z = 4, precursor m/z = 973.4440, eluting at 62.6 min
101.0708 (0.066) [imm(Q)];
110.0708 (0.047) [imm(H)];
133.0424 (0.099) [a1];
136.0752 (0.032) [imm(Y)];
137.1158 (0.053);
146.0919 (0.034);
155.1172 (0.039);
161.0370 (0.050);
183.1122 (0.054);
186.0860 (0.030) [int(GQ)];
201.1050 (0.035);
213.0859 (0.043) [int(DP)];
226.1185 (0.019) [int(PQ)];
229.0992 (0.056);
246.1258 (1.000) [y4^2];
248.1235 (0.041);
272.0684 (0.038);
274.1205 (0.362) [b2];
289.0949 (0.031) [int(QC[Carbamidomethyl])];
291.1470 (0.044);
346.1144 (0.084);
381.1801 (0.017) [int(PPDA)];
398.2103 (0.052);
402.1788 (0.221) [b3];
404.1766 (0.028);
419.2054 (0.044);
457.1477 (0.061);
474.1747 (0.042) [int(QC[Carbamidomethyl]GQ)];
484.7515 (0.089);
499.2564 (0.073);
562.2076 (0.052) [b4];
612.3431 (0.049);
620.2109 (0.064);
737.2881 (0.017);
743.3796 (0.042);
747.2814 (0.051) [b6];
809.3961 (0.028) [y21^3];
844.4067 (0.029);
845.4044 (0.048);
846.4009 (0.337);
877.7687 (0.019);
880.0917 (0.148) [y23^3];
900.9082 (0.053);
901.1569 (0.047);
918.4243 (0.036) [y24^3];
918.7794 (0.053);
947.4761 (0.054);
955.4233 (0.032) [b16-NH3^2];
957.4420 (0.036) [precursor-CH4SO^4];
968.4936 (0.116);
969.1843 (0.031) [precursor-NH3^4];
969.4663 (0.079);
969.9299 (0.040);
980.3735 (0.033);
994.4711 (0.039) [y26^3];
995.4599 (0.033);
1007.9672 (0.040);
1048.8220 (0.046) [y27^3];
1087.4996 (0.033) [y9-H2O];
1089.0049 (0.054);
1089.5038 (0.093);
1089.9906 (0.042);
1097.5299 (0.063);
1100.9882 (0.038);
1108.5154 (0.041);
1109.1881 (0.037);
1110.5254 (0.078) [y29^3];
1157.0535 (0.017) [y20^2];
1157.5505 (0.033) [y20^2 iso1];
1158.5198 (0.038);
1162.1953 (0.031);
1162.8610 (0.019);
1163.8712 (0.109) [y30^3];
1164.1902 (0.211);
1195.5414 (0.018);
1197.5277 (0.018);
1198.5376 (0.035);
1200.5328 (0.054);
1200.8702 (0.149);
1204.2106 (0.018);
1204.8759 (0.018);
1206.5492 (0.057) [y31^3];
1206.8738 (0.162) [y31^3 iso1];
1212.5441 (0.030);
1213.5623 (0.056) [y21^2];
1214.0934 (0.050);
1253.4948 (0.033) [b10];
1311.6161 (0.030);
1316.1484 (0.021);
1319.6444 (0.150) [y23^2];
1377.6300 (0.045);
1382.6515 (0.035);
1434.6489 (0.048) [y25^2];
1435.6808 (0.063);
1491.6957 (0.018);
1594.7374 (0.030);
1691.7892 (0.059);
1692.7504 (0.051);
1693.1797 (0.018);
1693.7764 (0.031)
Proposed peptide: C[Carbamidomethyl]IQC[Carbamidomethyl]GQYLDDPDLKYGQHPPDAVDEPQM[Oxidation]LTNEK
Reliability: 0.90
Could also be: n/a
Molecular formula: C165H252N44O59S3
Error: +6.0 ppm
Matched intensity: 49%
Bonds covered: 11 of 32
Source protein: DNA (cytosine-5)-methyltransferase 1 (DNMT1, P26358)
Protein positions: 353-385
Observed mass: 3889.747 Da

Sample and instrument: Organism of origin: Homo sapiens. Conditions of this sample: extract: whole proteome; method: triplex SILAC (light/medium/heavy), basic reversed-phase fractionation, Q Exactive; silac mix: light lenalidomide 1 uM, medium lenalidomide 10 uM, heavy DMSO; fraction: 19. The enzyme used for digestion was trypsin. These are HCD spectra.